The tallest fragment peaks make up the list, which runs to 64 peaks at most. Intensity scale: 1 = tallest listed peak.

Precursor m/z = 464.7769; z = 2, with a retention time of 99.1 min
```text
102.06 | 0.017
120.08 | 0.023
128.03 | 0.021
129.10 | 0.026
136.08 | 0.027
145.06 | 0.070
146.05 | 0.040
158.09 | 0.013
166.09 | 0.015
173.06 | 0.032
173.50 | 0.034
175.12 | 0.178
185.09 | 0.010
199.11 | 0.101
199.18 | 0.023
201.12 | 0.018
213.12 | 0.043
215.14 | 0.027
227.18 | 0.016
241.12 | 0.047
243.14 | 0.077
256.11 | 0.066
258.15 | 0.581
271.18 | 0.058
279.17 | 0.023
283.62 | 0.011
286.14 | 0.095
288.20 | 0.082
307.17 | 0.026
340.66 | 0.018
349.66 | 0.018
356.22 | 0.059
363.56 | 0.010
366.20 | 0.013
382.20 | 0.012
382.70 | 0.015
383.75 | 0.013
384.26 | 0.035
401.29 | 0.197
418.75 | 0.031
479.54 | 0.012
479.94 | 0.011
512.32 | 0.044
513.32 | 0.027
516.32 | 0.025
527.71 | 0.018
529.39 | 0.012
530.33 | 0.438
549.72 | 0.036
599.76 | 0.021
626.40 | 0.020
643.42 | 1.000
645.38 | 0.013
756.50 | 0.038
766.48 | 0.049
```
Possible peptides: {"TPSEIILR": "weak", "TPSIEILR": "weak"}
The order of two neighbouring residues is in doubt.
Fragment annotation under the best match:
```text
102.06 | 0.017 [immonium E]
120.08 | 0.023 [unassigned]
128.03 | 0.021 [unassigned]
129.10 | 0.026 [unassigned]
136.08 | 0.027 [unassigned]
145.06 | 0.070 [unassigned]
146.05 | 0.040 [unassigned]
158.09 | 0.013 [y1-NH3]
166.09 | 0.015 [unassigned]
173.06 | 0.032 [unassigned]
173.50 | 0.034 [unassigned]
175.12 | 0.178 [y1]
185.09 | 0.010 [internal PS]
199.11 | 0.101 [b2]
199.18 | 0.023 [internal II-CO]
201.12 | 0.018 [unassigned]
213.12 | 0.043 [unassigned]
215.14 | 0.027 [internal EI-CO]
227.18 | 0.016 [internal II]
241.12 | 0.047 [unassigned]
243.14 | 0.077 [internal EI]
256.11 | 0.066 [unassigned]
258.15 | 0.581 [a3]
271.18 | 0.058 [y2-NH3]
279.17 | 0.023 [unassigned]
283.62 | 0.011 [unassigned]
286.14 | 0.095 [b3]
288.20 | 0.082 [y2]
307.17 | 0.026 [unassigned]
340.66 | 0.018 [unassigned]
349.66 | 0.018 [unassigned]
356.22 | 0.059 [internal EII]
363.56 | 0.010 [unassigned]
366.20 | 0.013 [unassigned]
382.20 | 0.012 [unassigned]
382.70 | 0.015 [unassigned]
383.75 | 0.013 [unassigned]
384.26 | 0.035 [y3-NH3]
401.29 | 0.197 [y3]
418.75 | 0.031 [unassigned]
479.54 | 0.012 [unassigned]
479.94 | 0.011 [unassigned]
512.32 | 0.044 [unassigned]
513.32 | 0.027 [unassigned]
516.32 | 0.025 [unassigned]
527.71 | 0.018 [unassigned]
529.39 | 0.012 [unassigned]
530.33 | 0.438 [unassigned]
549.72 | 0.036 [unassigned]
599.76 | 0.021 [unassigned]
626.40 | 0.020 [y5-NH3]
643.42 | 1.000 [y5]
645.38 | 0.013 [unassigned]
756.50 | 0.038 [unassigned]
766.48 | 0.049 [unassigned]
```

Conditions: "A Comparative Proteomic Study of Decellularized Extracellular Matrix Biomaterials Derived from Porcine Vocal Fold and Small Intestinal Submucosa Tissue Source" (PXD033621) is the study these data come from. Sampled organism(s): Sus scrofa. Vocal fold dECM made by NaCl lysis, nuclease and isopropanol washes, then cryomilling. Lysates run as a single stacking gel band, reduced with DTT, alkylated with iodoacetic acid, trypsin digested. Nano-LC C18 3 h gradient, Orbitrap Fusion, HCD top speed. The sample: material: vocal fold; treatment: decellularized. Proteolysis was carried out with trypsin. The data come from Orbitrap Fusion.